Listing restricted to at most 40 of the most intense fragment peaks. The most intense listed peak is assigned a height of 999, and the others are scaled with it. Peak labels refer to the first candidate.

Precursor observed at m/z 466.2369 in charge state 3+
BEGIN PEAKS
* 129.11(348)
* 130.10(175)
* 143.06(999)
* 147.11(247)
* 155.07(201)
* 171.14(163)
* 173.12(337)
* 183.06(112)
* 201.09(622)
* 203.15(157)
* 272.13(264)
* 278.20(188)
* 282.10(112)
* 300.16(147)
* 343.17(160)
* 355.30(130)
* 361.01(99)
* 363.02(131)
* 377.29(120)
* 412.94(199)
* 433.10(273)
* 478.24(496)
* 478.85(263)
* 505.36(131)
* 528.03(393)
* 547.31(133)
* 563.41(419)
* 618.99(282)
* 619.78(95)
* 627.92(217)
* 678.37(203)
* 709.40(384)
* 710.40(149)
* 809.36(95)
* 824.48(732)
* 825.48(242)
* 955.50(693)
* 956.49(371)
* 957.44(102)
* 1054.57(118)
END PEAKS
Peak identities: y1 = 147.11, y2 = 278.20, y3 = 377.29, y4 = 505.36, y6 = 709.40, y6²⁺ = 355.30, y7 = 824.48, y7²⁺ = 412.94, y8 = 955.50, y8²⁺ = 478.24, y9 = 1054.57, y9²⁺ = 528.03, y10²⁺ = 563.41, y11²⁺ = 627.92, b2 = 143.06, b3 = 272.13, b4 = 343.17, y1-H2O = 129.11, y11-H2O²⁺ = 618.99, y6 isotope = 710.40, y7 isotope = 825.48, y8 isotope = 956.49
Putative peptide: AAEAVMDGFKVMK
Chance of being right: 0.99
Mods: none | Chemical formula: C61H101N15O18S2 | Share of listed intensity explained: 68% | Backbone bonds with an ion: 10 of 12 | Protein: Adenosylhomocysteinase (ahcY, B8I477) | Location: 242-254 | Taxon: Ruminiclostridium cellulolyticum | Order not shown by the fragments: G8-F9

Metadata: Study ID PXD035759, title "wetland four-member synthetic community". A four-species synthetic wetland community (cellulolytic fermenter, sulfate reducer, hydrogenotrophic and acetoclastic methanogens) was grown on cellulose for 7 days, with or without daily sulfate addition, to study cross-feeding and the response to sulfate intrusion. Recorded for this sample: organism: Ruminiclostridium cellulolyticum + Desulfovibrio vulgaris + Methanospirillum hungatei + Methanosaeta concilii; strain: H10 + Hildenborough + JF-1 + GP6; material: cells (quad-culture cell pellet); medium: modified VM medium with 10 g/L cellulose. Proteolytic enzyme: trypsin. For these measurements the instrument was LTQ Orbitrap Elite and fragmentation was done by HCD. Fragment tolerance: 0.5 m/z.